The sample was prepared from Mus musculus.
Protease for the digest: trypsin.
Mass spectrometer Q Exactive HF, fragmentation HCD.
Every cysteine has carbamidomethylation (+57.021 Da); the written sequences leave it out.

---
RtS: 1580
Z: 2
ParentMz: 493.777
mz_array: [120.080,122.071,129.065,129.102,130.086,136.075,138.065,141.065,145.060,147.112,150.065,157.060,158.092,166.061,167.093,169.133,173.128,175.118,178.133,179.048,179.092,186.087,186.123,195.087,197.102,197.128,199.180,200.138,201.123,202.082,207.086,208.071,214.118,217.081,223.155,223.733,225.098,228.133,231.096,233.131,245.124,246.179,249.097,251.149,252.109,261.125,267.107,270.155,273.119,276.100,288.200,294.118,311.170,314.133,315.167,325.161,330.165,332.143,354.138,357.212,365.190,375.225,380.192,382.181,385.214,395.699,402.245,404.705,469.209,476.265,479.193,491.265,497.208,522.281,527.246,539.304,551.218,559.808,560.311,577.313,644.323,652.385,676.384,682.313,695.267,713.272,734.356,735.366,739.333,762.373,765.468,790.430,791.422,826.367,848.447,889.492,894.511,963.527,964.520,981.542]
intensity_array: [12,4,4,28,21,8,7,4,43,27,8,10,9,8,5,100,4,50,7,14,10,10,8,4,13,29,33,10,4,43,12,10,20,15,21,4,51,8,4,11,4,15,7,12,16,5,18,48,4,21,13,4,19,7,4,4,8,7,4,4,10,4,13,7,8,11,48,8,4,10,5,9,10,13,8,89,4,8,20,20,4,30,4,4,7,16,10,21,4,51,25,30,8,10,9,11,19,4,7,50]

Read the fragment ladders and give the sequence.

Precursor m/z 493.777, charge 2+, neutral mass 985.539 Da.

y ladder (C-terminus first), start = water + proton (19.018):
y1 147.112: +128.094 = K
y2 246.179: +99.067 = V
y3 375.225: +129.046 = E
y4 476.265: +101.040 = T
y5 577.313: +101.048 = T
y6 676.384: +99.071 = V
y7 790.430: +114.046 = N
y8 889.492: +99.062 = V
Interval from the last y ion to the full peptide (MH+): 97.05 = P

Series: b; read from: N-terminus; start: a proton (1.007):
b2 197.128: +196.121 = a mass that would fit P + V
b3 311.170: +114.042 = N

Result: PVNVTTEVK, 985.544 Da (calculated).

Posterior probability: 99%
Interpreted peaks:
y1-H2O: 129.102
y1-NH3: 130.086
y1: 147.112
a2: 169.133
b2: 197.128
y2: 246.179
b3: 311.170
y3-H2O: 357.212
y3: 375.225
y4: 476.265
y5: 577.313
y6: 676.384
y7: 790.430
y8: 889.492